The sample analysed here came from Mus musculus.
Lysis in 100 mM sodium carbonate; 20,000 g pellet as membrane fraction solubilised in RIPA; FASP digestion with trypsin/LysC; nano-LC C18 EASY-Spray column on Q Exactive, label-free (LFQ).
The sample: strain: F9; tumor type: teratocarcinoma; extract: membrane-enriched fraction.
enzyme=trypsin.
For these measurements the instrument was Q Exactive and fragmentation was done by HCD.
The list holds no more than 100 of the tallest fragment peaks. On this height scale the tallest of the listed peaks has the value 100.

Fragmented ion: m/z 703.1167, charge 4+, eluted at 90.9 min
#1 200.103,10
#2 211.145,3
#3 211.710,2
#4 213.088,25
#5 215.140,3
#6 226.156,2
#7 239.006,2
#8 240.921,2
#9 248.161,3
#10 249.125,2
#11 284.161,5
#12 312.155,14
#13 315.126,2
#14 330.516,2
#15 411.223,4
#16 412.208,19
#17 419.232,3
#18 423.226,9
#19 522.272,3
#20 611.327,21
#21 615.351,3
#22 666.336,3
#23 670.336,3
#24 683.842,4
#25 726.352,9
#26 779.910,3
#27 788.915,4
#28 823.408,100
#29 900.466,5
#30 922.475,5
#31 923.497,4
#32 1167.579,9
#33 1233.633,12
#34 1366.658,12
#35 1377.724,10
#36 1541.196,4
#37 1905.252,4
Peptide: AQDELSNRPQNLPLPDVVPDGELHR (0.90)
Elemental formula: C120H193N37O41
Mass error: +7.9 ppm
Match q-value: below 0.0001
Protein: Ubiquitin-conjugating enzyme E2 J2 (Ube2j2, Q6P073)
Residues: 173-197
Species: Mus musculus
Neutral mass: 2808.438 Da
Stretches of unproven order: A1-Q2, E4-L12, P13-L14, P15-V17, G21-R25
Fragment assignments:
200.103 b2
211.145 int. LP
213.088 int. PD
312.155 int. PDV
315.126 b3
411.223 int. PDVV
412.208 y7^2
423.226 int. PLPD
611.327 y5
683.842 b12^2
726.352 y6
779.910 b14-18^2
788.915 b14^2
823.408 y7
922.475 y8
1233.633 y11
1366.658 b12